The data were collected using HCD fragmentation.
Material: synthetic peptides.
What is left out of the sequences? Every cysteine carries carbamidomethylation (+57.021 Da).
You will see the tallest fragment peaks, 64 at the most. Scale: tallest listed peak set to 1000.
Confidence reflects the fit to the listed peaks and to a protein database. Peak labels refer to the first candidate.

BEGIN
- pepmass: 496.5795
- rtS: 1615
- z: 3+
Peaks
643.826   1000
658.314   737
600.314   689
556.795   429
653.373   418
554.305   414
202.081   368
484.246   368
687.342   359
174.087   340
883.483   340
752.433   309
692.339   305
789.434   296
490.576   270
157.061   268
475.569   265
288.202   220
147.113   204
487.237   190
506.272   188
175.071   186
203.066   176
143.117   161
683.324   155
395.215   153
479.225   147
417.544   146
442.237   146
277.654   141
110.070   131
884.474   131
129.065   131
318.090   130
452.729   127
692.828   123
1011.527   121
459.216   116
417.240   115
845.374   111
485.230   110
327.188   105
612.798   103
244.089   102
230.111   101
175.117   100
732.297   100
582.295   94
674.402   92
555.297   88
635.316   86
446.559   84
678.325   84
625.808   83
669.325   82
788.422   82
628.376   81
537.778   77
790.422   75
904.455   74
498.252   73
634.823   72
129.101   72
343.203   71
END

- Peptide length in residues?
  The peptide is 13 residues long.

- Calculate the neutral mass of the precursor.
  The m/z less the proton mass (1.00728), all multiplied by 3, is 1486.717 Da.

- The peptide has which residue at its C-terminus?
  R, arginine.

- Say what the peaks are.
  {"175.12": "y1", "288.20": "y2", "417.24": "y3", "554.31": "y4", "277.65": "y4²⁺", "653.37": "y5", "327.19": "y5²⁺", "752.43": "y6", "883.48": "y7", "442.24": "y7²⁺", "1011.53": "y8", "506.27": "y8²⁺", "556.80": "y9²⁺", "600.31": "y10²⁺", "643.83": "y11²⁺", "687.34": "y12²⁺", "202.08": "b2", "634.82": "y11-H2O²⁺", "635.32": "y11-NH3²⁺", "678.33": "y12-H2O²⁺", "174.09": "a2", "490.58": "p-H2O³⁺", "157.06": "internal SS-H2O", "175.07": "internal SS", "230.11": "internal TQ", "110.07": "Imm-H"}

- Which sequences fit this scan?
  - NSSSTQMVVHEIR (confidence 99%)

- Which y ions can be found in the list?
  y1, y2, y3, y4, y5, y6, y7, y8, y9, y10, y11 and y12.

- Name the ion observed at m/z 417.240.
  The ion y3 gives the peak at m/z 417.240; it corresponds to the last 3 residues (EIR), charge 1+.

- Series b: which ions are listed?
  b2.